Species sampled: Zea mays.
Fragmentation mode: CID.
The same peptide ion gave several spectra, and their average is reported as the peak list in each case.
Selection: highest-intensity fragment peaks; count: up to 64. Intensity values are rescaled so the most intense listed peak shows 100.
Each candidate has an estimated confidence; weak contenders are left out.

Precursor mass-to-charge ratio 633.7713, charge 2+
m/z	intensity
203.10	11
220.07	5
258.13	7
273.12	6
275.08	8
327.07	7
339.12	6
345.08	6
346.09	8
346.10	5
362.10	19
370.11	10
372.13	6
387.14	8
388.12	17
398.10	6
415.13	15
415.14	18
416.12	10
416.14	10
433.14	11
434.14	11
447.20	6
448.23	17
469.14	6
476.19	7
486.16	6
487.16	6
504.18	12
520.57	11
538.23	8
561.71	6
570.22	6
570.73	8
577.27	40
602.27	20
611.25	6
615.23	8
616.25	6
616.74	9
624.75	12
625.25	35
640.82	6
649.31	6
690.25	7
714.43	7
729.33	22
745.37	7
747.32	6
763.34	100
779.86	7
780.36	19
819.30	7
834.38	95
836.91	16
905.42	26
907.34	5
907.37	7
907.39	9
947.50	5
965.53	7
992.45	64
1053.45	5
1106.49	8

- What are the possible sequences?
  C[+57.0215]NSAAWEC[+57.0215]IR (0.99)

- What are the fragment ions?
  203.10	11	?
220.07	5	?
258.13	7	?
273.12	6	NSA internal
275.08	8	b2
327.07	7	?
339.12	6	?
345.08	6	b3-NH3
346.09	8	?
346.10	5	?
362.10	19	b3
370.11	10	?
372.13	6	?
387.14	8	?
388.12	17	?
398.10	6	?
415.13	15	?
415.14	18	b4-H2O
416.12	10	b4-NH3
416.14	10	b4-H2O isotope
433.14	11	b4
434.14	11	?
447.20	6	?
448.23	17	y3
469.14	6	?
476.19	7	a5
486.16	6	b5-H2O
487.16	6	b5-NH3
504.18	12	b5
520.57	11	?
538.23	8	?
561.71	6	?
570.22	6	?
570.73	8	?
577.27	40	y4
602.27	20	?
611.25	6	?
615.23	8	?
616.25	6	?
616.74	9	?
624.75	12	precursor-H2O++
625.25	35	precursor-NH3++
640.82	6	?
649.31	6	?
690.25	7	b6
714.43	7	?
729.33	22	?
745.37	7	?
747.32	6	?
763.34	100	y5
779.86	7	?
780.36	19	?
819.30	7	b7
834.38	95	y6
836.91	16	?
905.42	26	y7
907.34	5	?
907.37	7	?
907.39	9	?
947.50	5	?
965.53	7	?
992.45	64	y8
1053.45	5	?
1106.49	8	y9